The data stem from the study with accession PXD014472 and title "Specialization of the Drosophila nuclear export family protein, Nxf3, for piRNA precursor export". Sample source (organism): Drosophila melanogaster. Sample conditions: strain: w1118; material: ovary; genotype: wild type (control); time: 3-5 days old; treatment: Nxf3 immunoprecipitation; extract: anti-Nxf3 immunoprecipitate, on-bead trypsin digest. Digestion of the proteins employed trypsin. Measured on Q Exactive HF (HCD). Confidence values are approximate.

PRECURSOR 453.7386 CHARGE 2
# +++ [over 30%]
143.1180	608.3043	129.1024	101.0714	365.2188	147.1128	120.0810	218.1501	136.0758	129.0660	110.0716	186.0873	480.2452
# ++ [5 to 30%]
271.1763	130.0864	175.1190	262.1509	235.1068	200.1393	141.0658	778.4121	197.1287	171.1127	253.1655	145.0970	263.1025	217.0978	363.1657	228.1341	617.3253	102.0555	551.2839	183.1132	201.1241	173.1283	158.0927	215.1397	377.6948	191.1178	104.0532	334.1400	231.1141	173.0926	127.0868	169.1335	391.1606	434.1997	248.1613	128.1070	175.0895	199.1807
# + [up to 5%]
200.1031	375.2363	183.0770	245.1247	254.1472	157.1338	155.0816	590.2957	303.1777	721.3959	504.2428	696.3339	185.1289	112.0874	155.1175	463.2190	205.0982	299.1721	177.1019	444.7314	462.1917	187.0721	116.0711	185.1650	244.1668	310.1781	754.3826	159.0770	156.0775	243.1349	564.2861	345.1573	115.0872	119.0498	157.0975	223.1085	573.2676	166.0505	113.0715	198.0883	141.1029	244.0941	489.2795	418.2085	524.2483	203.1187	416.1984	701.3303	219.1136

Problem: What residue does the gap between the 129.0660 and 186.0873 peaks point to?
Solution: Delta = 57.0213; match: glycine (G) (residue mass 57.0215).

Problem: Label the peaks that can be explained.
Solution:
101.0714	a2
120.0810	imm F
129.0660	b2
129.1024	y1-H2O
130.0864	y1-NH3
143.1180	internal GI-CO
147.1128	y1
158.0927	a3
159.0770	internal AN(+0.98)-CO
171.1127	internal GI
186.0873	b3
187.0721	internal AN(+0.98)
191.1178	internal FA-CO
200.1393	y2-H2O
201.1241	y2-NH3
218.1501	y2
219.1136	internal FA
228.1341	internal GIG
235.1068	internal N(+0.98)F-CO
244.0941	internal GAN(+0.98)
263.1025	internal N(+0.98)F
271.1763	a4
299.1721	b4
334.1400	internal AN(+0.98)F
365.2188	y3
391.1606	internal GAN(+0.98)F
444.7314	precursor-H2O++
463.2190	y4-NH3
480.2452	y4
524.2483	b7-H2O
551.2839	y5
608.3043	y6
721.3959	y7
778.4121	y8

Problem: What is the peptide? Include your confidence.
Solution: GAGIGAN(+0.98)FAK
Estimated confidence: secure, 99%
Alternative assignments: none in contention

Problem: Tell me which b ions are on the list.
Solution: b2, b3 and b4.

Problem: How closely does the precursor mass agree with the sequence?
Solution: Against the calculated m/z of 453.7376, the error is +2.2 ppm.